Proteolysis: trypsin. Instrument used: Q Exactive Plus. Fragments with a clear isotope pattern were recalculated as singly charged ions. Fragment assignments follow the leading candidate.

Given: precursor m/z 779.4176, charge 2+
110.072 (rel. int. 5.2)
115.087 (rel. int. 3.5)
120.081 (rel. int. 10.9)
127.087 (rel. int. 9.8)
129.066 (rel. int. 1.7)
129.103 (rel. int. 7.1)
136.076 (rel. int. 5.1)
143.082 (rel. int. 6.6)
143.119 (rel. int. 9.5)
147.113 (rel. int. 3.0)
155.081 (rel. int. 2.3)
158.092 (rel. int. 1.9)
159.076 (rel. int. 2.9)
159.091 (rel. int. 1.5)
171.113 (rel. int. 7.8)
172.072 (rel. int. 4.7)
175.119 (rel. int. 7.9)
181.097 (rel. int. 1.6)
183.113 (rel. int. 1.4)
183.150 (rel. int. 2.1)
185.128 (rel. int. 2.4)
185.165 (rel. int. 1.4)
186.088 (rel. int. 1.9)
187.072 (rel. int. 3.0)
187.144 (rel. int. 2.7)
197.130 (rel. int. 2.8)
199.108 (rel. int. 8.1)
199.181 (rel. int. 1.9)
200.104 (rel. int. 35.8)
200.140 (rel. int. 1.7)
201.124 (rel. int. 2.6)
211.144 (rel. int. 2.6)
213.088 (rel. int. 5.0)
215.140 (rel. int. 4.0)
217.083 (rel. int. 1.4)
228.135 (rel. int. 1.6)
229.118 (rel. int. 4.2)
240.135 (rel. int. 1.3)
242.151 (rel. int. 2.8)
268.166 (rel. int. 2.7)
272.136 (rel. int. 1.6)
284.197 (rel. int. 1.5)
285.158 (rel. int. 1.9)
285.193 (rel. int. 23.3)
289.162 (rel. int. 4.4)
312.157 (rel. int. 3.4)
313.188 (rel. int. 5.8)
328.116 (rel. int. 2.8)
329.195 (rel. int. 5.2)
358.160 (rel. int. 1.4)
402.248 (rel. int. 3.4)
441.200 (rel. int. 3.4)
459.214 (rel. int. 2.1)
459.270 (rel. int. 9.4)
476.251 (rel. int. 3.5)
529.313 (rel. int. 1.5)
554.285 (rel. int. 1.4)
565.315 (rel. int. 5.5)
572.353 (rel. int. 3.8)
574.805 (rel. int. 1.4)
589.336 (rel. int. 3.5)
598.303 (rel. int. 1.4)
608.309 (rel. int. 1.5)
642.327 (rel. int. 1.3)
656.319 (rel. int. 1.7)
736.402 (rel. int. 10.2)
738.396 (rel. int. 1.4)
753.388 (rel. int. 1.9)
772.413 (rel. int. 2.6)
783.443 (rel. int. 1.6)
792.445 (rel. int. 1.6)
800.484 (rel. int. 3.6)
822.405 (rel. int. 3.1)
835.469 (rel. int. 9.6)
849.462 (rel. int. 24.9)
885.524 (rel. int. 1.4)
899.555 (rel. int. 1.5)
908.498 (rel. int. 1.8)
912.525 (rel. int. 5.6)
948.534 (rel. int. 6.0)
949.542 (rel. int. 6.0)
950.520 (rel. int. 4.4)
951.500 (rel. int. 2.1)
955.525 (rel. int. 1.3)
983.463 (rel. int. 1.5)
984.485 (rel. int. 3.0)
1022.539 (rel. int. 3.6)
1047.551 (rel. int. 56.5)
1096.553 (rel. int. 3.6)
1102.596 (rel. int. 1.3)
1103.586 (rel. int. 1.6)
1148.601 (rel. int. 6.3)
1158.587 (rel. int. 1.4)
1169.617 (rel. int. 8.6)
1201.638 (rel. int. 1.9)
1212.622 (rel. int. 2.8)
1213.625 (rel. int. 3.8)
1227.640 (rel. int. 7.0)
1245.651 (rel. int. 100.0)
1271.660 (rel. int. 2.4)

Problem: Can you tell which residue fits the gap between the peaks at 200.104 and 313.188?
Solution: The peaks are 113.084 apart, matching leucine or isoleucine (L/I) with residue mass 113.084.

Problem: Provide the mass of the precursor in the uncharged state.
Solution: The expression (m/z − 1.00728) × 2 evaluates to 1556.821 Da.

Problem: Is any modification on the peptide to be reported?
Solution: None.

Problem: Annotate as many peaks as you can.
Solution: 175.119 = y1 +R; 476.251 = y4 +TAE; 589.336 = y5 +I; 736.402 = y6 +F; 835.469 = y7 +V; 1047.551 = y9 +PD; 1148.601 = y10 +T; 574.805 = y10++; 1245.651 = y11 +P; 143.082 = b2 +AA; 200.104 = b3 +G; 313.188 = b4 +L; 158.092 = y1-NH3; 1227.640 = y11-H2O; 951.500 = b10-H2O; 115.087 = a2; 285.193 = a4; 129.066 = internal-AG; 143.119 = internal-GL-CO; 171.113 = internal-GL; 181.097 = internal-PT-H2O; 183.150 = internal-LP-CO; 187.144 = internal-IT-CO; 197.130 = internal-IT-H2O; 199.108 = internal-PT; 211.144 = internal-LP; 213.088 = internal-PD; 215.140 = internal-IT; 242.151 = internal-AGL; 268.166 = internal-GLP; 312.157 = internal-PDV; 120.081 = immonium F

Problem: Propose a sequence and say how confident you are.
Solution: AAGLPTPDVFITAER (secure, 99%)